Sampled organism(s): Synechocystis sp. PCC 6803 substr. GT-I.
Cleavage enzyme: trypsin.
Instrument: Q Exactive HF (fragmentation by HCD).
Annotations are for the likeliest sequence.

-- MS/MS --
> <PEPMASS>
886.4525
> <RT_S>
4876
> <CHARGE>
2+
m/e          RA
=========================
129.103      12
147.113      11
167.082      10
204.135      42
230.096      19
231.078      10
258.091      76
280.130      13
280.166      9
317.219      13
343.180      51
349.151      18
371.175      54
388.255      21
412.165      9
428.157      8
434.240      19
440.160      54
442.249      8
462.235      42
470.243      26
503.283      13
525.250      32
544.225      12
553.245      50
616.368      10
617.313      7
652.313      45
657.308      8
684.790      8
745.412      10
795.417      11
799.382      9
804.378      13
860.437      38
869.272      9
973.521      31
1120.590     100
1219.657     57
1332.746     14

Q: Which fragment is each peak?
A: 147.113 y1, 204.135 y2, 317.219 y3, 388.255 y4, 503.283 y5, 616.368 y6, 745.412 y7, 860.437 y8, 973.521 y9, 1120.590 y10, 1219.657 y11, 1332.746 y12, 795.417 y14^2, 280.130 b3, 440.160 b4, 553.245 b5, 652.313 b6, 799.382 b7, 129.103 y1-H2O, 412.165 a4, 525.250 a5, 230.096 int. PC(cam)-CO, 258.091 int. PC(cam), 371.175 int. PC(cam)I, 470.243 int. PC(cam)IV, 617.313 int. PC(cam)IVF

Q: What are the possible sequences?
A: (pyro)-QAPC(cam)IVFIDELDAIGK (prob. 0.99)